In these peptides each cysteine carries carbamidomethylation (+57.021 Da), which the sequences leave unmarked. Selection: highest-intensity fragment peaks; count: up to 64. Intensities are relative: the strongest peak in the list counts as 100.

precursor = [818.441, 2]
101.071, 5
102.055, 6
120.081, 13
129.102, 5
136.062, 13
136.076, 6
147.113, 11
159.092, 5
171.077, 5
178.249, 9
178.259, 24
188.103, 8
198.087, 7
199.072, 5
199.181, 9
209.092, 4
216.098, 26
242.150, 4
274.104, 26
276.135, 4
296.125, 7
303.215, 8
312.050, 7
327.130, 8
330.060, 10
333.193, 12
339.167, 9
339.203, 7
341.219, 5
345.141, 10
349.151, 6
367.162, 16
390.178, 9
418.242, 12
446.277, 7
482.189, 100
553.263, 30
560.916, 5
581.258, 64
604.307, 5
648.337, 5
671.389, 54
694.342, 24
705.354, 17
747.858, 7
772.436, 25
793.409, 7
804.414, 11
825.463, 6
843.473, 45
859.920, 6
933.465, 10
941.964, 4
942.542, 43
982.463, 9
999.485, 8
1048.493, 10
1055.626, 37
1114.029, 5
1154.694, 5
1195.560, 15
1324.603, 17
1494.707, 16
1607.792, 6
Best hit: [-17.0265]-QPSADVLVATPGALWK
Confidence: 99%
Other candidates: -
Elemental formula: C76H118N18O22; Backbone bonds with an ion: 12 of 15; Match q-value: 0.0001; From protein: Probable ATP-dependent RNA helicase DDX28 (DDX28, Q9NUL7); Protein positions: 253-268; Taxon: Homo sapiens; Observed mass: 1634.867 Da
Peak identities:
101.07 imm Q
129.10 y1-H2O+
147.11 y1+
159.09 imm W
209.09 b2+
242.15 internal-GAL
274.10 internal-SAD
296.13 b3+
333.19 y2+
339.17 a4+
339.20 internal-PGAL
349.15 b4-H2O+
367.16 b4+
446.28 y3+
482.19 b5+
553.26 a6+
581.26 b6+
671.39 y6+
694.34 b7+
772.44 y7+
793.41 b8+
825.46 y8-H2O+
843.47 y8+
942.54 y9+
1055.63 y10+
1154.69 y11+

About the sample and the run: The sample was obtained from Homo sapiens. Sample details: material: cell lysate affinity pull-down; extract: anti-HA pull-down. Enzymatic digestion was performed using trypsin. For these measurements the instrument was Orbitrap Fusion Lumos and fragmentation was done by HCD.